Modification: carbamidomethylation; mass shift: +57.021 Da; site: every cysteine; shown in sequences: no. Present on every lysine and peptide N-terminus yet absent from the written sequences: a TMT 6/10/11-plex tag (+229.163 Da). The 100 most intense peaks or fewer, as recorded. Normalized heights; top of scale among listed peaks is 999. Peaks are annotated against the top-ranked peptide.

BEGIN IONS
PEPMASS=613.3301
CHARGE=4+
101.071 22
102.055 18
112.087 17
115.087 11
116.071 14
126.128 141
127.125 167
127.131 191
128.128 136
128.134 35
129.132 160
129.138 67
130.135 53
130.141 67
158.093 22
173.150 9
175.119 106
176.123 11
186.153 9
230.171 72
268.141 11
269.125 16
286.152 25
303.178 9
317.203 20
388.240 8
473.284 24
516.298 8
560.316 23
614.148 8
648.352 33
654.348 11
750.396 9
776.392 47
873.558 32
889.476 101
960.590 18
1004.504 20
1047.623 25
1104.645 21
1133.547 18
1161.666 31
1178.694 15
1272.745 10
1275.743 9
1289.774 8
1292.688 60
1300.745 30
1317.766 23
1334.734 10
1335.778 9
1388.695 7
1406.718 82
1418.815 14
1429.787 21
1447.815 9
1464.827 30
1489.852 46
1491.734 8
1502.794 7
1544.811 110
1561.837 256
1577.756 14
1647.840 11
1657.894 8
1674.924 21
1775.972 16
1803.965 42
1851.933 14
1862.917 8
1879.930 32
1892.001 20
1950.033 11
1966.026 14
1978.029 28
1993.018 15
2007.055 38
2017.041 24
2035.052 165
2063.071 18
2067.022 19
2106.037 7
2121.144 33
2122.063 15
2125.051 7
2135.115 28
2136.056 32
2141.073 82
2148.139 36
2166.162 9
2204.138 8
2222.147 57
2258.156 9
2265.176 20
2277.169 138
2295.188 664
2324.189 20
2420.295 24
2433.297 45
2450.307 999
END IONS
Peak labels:
immonium Q 101.071
immonium E 102.055
immonium R-NH3 112.087
tag reporter 126.128
tag reporter 127.125
tag reporter 127.131
tag reporter 128.128
tag reporter 128.134
tag reporter 129.132
tag reporter 129.138
tag reporter 130.135
tag reporter 130.141
y1-NH3+ 158.093
y1+ 175.119
y1+ 13C 176.123
tag ion 230.171
y2-NH3+ 286.152
y2+ 303.178
b1+ 317.203
b2+ 388.240
y4+ 473.284
b4+ 516.298
y5+ 560.316
y7+ 776.392
b5+ 873.558
y8+ 889.476
b6+ 960.590
y9+ 1004.504
b7+ 1047.623
b8+ 1104.645
y10+ 1133.547
b9+ 1161.666
a10+ 1289.774
b10-NH3+ 1300.745
b10+ 1317.766
b11-NH3+ 1429.787
b12-NH3+ 1544.811
b12+ 1561.837
y15+ 1577.756
b13-NH3+ 1657.894
b13+ 1674.924
a14+ 1775.972
b14+ 1803.965
a16+ 1950.033
b16+ 1978.029
a17+ 2007.055
b17-H2O+ 2017.041
b17+ 2035.052
y18+ 2063.071
b18+ 2148.139
precursor+ 2450.307
Sequence: SAGAKSSGGREDLESSGLQR
Confidence in the match: 99%
Modified residues: only the fixed ones
Elemental formula: C94[13C]8H174N30[15N]2O37
Cleavages seen: 18 of 19
Protein match: Jupiter microtubule associated homolog 1 (JPT1, Q9UK76)
Protein positions: 65-84
Species: Homo sapiens
Precursor neutral mass: 2449.291 Da

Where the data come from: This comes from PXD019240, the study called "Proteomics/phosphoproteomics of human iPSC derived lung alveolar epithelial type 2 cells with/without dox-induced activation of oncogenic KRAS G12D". In terms of species, the sample is from Homo sapiens. Experimental condition: strain: iPSC line with NKX2-1 GFP and SFTPC tdTomato reporters; material: iPSC-derived alveolar epithelial type 2 cells; genotype: doxycycline-inducible KRAS G12D in AAVS1; extract: whole proteome; tmt mix: doxycycline vs vehicle. Digest: trypsin. Recorded on Q Exactive HF-X. These are deconvoluted peaks, so an ion of higher charge, the precursor included, can appear at its 1+ m/z.